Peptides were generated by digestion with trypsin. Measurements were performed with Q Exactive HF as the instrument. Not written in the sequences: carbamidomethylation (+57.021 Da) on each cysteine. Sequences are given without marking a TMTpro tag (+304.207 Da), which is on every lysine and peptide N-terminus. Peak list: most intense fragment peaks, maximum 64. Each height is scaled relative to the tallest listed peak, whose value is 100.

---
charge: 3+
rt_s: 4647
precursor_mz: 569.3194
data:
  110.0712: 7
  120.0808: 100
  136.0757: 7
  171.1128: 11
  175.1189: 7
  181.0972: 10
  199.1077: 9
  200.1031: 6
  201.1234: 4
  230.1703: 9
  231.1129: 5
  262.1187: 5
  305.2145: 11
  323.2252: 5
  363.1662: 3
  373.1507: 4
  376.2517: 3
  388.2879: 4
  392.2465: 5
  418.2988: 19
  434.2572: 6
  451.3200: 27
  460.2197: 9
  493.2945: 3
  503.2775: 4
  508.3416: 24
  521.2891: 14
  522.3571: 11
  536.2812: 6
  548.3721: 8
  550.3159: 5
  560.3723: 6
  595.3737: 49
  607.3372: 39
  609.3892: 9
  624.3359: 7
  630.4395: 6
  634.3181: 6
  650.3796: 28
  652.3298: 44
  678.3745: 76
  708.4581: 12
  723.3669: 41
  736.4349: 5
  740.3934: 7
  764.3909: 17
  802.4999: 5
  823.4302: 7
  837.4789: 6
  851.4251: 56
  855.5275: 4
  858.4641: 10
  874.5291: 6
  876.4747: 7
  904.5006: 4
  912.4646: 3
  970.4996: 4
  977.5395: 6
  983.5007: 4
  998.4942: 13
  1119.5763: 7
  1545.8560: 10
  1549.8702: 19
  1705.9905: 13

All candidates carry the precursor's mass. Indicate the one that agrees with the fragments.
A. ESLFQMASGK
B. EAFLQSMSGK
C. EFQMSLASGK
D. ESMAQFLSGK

Candidate D.

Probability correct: 99%
Matched peaks: imm(F) = 120.0808 | int(AQ) = 200.1031 | int(LS) = 201.1234 | intact tag = 305.2145 | b1+ = 434.2572 | y1+ = 451.3200 | a2+ = 493.2945 | b2-H2O+ = 503.2775 | y2+ = 508.3416 | b2+ = 521.2891 | y3+ = 595.3737 | a3+ = 624.3359 | b3-H2O+ = 634.3181 | b3+ = 652.3298 | y4+ = 708.4581 | b4+ = 723.3669 | a5+ = 823.4302 | b5+ = 851.4251 | y5+ = 855.5275 | a6+ = 970.4996 | b6+ = 998.4942